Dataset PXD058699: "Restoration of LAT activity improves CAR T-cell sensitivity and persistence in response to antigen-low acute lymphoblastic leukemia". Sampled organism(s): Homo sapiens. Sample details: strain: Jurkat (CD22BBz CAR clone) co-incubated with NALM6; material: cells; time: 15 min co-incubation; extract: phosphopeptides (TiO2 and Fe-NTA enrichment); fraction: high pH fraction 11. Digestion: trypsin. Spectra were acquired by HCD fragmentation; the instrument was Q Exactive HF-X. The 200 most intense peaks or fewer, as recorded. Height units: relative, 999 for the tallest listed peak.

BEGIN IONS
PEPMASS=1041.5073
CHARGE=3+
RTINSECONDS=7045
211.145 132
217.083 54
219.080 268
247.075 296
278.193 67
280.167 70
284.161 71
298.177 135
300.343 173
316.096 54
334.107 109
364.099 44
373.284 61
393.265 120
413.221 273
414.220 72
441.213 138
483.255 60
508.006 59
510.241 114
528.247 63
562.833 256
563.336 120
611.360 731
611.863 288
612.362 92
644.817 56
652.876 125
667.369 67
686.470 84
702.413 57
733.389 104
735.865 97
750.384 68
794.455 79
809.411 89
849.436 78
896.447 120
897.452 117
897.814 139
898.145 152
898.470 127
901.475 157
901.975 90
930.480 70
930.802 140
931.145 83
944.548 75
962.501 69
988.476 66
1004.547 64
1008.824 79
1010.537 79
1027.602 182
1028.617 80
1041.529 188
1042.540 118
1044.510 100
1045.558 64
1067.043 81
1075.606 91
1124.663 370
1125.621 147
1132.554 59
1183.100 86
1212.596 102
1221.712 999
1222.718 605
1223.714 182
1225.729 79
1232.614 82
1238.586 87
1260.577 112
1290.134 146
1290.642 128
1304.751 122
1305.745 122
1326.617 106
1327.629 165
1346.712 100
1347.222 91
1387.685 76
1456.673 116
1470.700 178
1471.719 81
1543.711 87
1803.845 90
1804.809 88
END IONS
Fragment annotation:
m/z 373.284: y3 +LIK
m/z 1027.602: y9
m/z 1124.663: y10 +P
m/z 562.833: y10^2+
m/z 1221.712: y11 +P
m/z 611.360: y11^2+
m/z 901.475: y16^2+
m/z 1067.043: y19^2+ +M(+15.99)AL
m/z 1290.134: y23^2+
m/z 247.075: b2 +DM
m/z 334.107: b3 +S
m/z 1304.751: y12-H3PO4
m/z 652.876: y12-H3PO4^2+
m/z 702.413: y13-H3PO4^2+
m/z 944.548: y18-H3PO4^2+
m/z 316.096: b3-H2O
m/z 1326.617: b25-H3PO4^2+
m/z 219.080: a2
m/z 211.145: PL internal
m/z 217.083: SE internal
m/z 280.167: SPL-H2O internal
m/z 298.177: SPL internal
m/z 563.336: y10^2+ 13C
m/z 611.863: y11^2+ 13C
m/z 612.362: y11^2+ 13C2
m/z 901.975: y16^2+ 13C
m/z 1222.718: y11 13C
m/z 1223.714: y11 13C2
m/z 1290.642: y23^2+ 13C
m/z 1305.745: y12-H3PO4 13C
Sequence: DMSPLSETEM(+15.99)ALGKDVT(+79.97)PPPETEVVLIK
Assignment confidence: 90%
Modified residues: oxidation on M10 and phosphorylation on T17; Calculated mass: 3121.4852 Da; Precursor error: +4.8 ppm; Cleavages seen: 9 of 27; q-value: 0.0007; From protein: Microtubule-associated protein 4 (MAP4, P27816); Residues whose order the peaks leave open: D1-M2, P4-L5, S6-E9, M10-L12, G13-T17, P20-V25, L26-K28